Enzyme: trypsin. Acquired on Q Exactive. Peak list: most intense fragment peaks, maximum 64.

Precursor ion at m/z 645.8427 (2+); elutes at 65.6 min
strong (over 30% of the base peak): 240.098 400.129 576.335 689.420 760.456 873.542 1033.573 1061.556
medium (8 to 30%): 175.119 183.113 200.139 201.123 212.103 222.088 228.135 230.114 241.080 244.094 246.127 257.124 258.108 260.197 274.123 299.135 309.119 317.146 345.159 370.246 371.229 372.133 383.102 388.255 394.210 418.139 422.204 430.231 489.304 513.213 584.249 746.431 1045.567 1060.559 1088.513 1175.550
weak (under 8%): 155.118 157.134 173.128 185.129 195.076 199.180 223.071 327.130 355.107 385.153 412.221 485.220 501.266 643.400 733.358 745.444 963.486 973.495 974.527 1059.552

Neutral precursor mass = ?
The neutral mass is 1289.671 Da, from (m/z − 1.00728) × 2.

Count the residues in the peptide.
11 residues in total.

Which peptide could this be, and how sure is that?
{"EQC(+57.02)LALSTQLK": 0.99}

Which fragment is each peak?
157.134 (internal LA-CO), 173.128 (internal LS-CO), 183.113 (internal LS-H2O), 185.129 (internal LA), 201.123 (internal LS), 230.114 (a2), 240.098 (b2-H2O), 241.080 (b2-NH3), 246.127 (internal C(+57.02)L-CO), 258.108 (b2), 260.197 (y2), 274.123 (internal C(+57.02)L), 299.135 (internal STQ-H2O), 317.146 (internal STQ), 345.159 (internal C(+57.02)LA), 370.246 (y3-H2O), 371.229 (y3-NH3), 388.255 (y3), 400.129 (b3-H2O), 418.139 (b3), 430.231 (internal LSTQ), 489.304 (y4), 513.213 (b4-H2O), 576.335 (y5), 584.249 (b5-H2O), 689.420 (y6), 760.456 (y7), 873.542 (y8), 1033.573 (y9)

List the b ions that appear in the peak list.
b2 and b3.